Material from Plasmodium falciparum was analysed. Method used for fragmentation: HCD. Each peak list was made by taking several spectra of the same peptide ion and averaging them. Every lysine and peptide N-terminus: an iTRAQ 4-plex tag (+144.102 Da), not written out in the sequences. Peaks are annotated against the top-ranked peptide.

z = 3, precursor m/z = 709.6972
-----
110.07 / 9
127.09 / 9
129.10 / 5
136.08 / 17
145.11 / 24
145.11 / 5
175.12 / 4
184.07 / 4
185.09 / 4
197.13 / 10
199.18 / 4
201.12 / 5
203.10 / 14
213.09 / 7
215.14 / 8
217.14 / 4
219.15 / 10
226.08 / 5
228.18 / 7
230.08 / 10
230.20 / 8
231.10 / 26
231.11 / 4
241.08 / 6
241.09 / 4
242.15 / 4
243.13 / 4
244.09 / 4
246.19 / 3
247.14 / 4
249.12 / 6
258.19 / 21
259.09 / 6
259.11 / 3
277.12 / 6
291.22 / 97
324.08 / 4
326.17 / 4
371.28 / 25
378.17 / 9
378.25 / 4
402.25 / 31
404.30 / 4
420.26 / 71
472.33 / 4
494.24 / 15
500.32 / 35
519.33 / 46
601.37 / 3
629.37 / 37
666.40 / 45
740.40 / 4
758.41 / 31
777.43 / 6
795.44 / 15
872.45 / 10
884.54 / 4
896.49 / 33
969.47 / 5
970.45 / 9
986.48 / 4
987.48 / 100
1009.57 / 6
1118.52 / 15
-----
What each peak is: y1 +K 291.22; y2 +E 420.26; y3 +V 519.33; y4 +F 666.40; y5 +E 795.44; y6 +T 896.49; y7 +I 1009.57; b1 +I 258.19; b2 +I 371.28; b3 +E 500.32; b4 +E 629.37; b5 +E 758.41; b6 +N 872.45; b7 +D 987.48; b8 +M 1118.52; y2-H2O 402.25; y5-H2O 777.43; b5-H2O 740.40; b7-H2O 969.47; b7-NH3 970.45; a1 230.20; a3 472.33; a4 601.37; int. IT-H2O 197.13; int. TE-CO 203.10; int. TE-H2O 213.09; int. IT 215.14; int. FV-CO 219.15; int. EN-H2O 226.08; int. ND 230.08; int. TE 231.10; int. EE-H2O 241.08; int. IE 243.13; int. EN 244.09; int. FV 247.14; int. EF-CO 249.12; int. EE 259.09; int. EF-H2O 259.11; int. EF 277.12; int. TEF 378.17; tag ion 145.11
Shortlist:
1. IIEEENDMITEFVEK [99%]
PTMs: only the fixed ones | Cleavages seen: 14 of 14